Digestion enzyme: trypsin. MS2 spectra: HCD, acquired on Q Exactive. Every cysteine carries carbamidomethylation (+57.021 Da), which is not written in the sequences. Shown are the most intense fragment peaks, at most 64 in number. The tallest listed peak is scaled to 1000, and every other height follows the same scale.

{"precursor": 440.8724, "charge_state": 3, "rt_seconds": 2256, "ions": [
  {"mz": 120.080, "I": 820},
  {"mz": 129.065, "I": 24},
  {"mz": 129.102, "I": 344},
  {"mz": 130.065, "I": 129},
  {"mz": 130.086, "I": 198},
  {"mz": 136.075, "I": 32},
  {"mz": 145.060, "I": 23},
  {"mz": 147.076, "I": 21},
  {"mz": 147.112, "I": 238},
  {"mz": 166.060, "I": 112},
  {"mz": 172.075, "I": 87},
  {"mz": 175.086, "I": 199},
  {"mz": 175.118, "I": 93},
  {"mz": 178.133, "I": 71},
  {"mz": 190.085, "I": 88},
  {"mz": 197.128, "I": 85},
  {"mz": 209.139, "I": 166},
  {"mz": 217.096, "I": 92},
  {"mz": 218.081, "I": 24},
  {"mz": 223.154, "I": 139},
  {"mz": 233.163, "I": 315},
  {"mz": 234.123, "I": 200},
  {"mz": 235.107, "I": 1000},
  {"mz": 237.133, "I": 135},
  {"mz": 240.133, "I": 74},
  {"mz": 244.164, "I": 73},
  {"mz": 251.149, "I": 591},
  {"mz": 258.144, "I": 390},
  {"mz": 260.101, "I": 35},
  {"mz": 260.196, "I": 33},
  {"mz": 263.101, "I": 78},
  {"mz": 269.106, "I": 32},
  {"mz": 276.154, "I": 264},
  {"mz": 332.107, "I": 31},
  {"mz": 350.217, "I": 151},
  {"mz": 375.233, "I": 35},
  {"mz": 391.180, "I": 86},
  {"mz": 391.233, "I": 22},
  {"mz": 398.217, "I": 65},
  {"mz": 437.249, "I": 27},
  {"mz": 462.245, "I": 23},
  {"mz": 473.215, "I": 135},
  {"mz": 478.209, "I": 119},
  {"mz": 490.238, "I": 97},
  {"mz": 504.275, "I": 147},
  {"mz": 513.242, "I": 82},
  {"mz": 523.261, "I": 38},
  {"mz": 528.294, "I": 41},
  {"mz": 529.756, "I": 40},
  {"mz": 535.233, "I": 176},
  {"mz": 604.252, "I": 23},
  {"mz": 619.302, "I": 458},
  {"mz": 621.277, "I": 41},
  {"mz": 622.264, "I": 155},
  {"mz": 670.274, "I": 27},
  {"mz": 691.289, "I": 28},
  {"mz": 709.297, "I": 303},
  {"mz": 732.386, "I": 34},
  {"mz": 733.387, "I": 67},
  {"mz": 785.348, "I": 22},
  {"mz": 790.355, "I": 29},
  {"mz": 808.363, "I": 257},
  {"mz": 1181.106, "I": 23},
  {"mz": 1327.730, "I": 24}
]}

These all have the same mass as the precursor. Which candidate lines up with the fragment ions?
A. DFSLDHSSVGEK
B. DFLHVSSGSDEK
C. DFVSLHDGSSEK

Candidate B. Matched fragment ions of the b and y series: 4 for A, 12 for B and 5 for C.

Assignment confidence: almost certain, 99%
Identified fragments: y1 +K = 147.112 | y2 +E = 276.154 | y3 +D = 391.180 | y4 +S = 478.209 | y5 +G = 535.233 | y6 +S = 622.264 | y7 +S = 709.297 | y8 +V = 808.363 | y9 2+ +H = 473.215 | y10 2+ +L = 529.756 | b2 +DF = 263.101 | b4 +LH = 513.242 | y1-H2O = 129.102 | y1-NH3 = 130.086 | y2-H2O = 258.144 | y6-H2O = 604.252 | y7-H2O = 691.289 | y8-H2O = 790.355 | a2 = 235.107 | internal SG = 145.060 | internal HV-CO = 209.139 | internal LH-CO = 223.154 | internal HV = 237.133 | internal LH = 251.149 | internal SDE = 332.107 | internal LHV = 350.217 | internal FLH = 398.217 | internal LHVS = 437.249 | immonium F = 120.080